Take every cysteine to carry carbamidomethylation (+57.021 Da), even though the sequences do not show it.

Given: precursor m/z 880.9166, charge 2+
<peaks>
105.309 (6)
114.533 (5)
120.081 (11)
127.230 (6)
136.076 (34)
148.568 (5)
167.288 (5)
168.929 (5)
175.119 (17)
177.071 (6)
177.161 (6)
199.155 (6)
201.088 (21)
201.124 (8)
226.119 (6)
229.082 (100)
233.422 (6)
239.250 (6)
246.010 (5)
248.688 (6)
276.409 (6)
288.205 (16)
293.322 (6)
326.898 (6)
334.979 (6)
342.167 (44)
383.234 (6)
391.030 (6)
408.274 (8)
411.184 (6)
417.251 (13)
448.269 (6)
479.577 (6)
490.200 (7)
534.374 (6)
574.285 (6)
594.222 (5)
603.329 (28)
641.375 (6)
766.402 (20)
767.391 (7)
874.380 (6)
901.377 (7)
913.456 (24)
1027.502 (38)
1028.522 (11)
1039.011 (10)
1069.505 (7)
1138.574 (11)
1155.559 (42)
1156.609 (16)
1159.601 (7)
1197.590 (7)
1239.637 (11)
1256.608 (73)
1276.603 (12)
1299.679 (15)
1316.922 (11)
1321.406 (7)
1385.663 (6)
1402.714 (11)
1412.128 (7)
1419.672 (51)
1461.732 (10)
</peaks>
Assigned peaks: b2 at 229.082, y9 at 1256.608, y10 at 1419.672, b3 at 342.167, y8 at 1155.559, y7 at 1027.502, imm Y at 136.076, y4 at 603.329, y6 at 913.456, a2 at 201.088, y1 at 175.119, y2 at 288.205, y3 at 417.251, imm F at 120.081
Sequence: (+42.01)-ADIYTQNFYWELR (99%)
Elemental formula: C83H113N19O24 | Precursor error: -1.1 ppm

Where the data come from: organism=Homo sapiens. The peptides come from proteins digested with trypsin. Fragmentation by HCD.